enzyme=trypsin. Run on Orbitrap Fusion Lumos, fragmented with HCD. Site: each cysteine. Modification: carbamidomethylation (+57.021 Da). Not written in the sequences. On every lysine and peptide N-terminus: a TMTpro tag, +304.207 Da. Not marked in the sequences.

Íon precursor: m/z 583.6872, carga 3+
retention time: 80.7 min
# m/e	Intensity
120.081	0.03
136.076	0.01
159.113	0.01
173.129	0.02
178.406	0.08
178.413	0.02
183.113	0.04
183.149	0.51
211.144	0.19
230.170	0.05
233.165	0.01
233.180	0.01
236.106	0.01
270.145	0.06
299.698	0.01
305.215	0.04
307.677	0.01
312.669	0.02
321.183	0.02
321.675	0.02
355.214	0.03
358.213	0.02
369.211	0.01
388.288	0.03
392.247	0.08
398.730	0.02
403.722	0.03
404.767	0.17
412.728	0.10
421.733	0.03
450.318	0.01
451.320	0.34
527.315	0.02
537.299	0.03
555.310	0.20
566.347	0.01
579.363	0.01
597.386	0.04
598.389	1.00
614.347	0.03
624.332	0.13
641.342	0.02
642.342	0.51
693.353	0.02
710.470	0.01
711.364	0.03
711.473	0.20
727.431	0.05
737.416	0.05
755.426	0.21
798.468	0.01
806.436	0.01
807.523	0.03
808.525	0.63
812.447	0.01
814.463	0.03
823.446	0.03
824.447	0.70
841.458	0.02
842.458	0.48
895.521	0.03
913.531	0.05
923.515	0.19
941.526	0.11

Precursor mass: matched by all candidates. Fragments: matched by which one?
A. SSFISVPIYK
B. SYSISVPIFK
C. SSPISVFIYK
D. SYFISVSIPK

The peptide is SYSISVPIFK (B). Matched fragment ions of the b and y series: 2 for A, 12 for B, 2 for C and 3 for D.

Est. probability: 99%
Peak assignments: 598.389 is y_2 | 824.447 is b_5-H2O | 808.525 is y_4 | 183.149 is internal PI-CO | 642.342 is b_3 | 842.458 is b_5 | 451.320 is y_1 | 755.426 is b_4 | 711.473 is y_3 | 555.310 is b_2 | 923.515 is b_6-H2O | 211.144 is internal PI | 404.767 is y_4^2 | 624.332 is b_3-H2O | 941.526 is b_6 | 392.247 is b_1 | 913.531 is a_6 | 727.431 is a_4 | 737.416 is b_4-H2O | 305.215 is intact tag | 814.463 is a_5 | 120.081 is F immonium | 614.347 is a_3 | 537.299 is b_2-H2O | 527.315 is a_2 | 358.213 is internal PIF | 299.698 is y_2^2 | 136.076 is Y immonium